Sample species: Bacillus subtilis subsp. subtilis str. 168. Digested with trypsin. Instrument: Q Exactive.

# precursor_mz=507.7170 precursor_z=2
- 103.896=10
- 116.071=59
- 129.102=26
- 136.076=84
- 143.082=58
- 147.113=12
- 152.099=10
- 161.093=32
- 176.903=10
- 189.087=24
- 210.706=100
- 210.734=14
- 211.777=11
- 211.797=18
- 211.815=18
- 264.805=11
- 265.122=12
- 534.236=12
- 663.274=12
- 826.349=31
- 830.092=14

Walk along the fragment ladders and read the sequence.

The precursor at m/z 507.7170, charge 2+, has a neutral mass of 1013.419 Da.

Starting from water plus a proton (19.018), the y series reads from the C-terminus:
y1 147.113: +128.095 = K
y(n) 534.236: +387.123 = unidentified residues
y(n) 663.274: +129.038 = E
y(n) 826.349: +163.075 = Y
Step from the last y ion to MH+: 188.08 = a gap, perhaps G + M, or S + T

From these steps alone: [gap 188.08]YE[gap 387.123]K.

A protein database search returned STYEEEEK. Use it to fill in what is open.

ST weighs 188.080, for the gap of 188.08.
EEE weighs 387.128, for the gap of 387.123.
Peptide mass: 1013.419 Da (calculated).

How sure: 99%
Ions assigned: y1 147.113, y4 534.236, y5 663.274, y6 826.349, b2 189.087, y1-18 129.102, a2 161.093, immonium Y 136.076